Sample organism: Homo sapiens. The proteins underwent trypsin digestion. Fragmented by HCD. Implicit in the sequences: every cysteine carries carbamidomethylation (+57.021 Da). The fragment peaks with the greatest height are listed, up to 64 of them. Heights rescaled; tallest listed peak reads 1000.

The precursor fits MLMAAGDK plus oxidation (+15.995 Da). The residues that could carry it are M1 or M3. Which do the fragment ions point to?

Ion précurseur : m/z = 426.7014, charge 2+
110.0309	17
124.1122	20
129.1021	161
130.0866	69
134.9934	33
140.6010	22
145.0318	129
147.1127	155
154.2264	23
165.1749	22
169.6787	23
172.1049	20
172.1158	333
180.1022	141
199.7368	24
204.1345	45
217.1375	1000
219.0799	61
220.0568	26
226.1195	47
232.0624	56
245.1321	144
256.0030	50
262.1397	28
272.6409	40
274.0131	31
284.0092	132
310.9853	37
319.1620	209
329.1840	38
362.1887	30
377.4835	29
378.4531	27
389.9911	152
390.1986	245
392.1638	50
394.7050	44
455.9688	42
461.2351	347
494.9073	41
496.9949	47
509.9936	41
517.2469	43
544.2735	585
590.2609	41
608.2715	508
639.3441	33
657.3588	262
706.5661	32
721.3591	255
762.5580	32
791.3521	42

Ion evidence (b2 at 245.1321, y6 at 608.2715 and y7 at 721.3591) fits M3, not M1. The site is M3, and the peptide is written MLM[+15.9949]AAGDK.

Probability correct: 0.99
Interpreted peaks:
ion	m/z
a2	217.1375
y6-CH4SO	544.2735
y6	608.2715
y5	461.2351
y7-CH4SO	657.3588
y7	721.3591
y4	390.1986
y3	319.1620
y1-H2O	129.1021
y1	147.1127
b2	245.1321
y1-NH3	130.0866
internal M[+15.9949]A	219.0799
b3	392.1638
p-CH4SO++	394.7050
y6-H2O	590.2609
y2	262.1397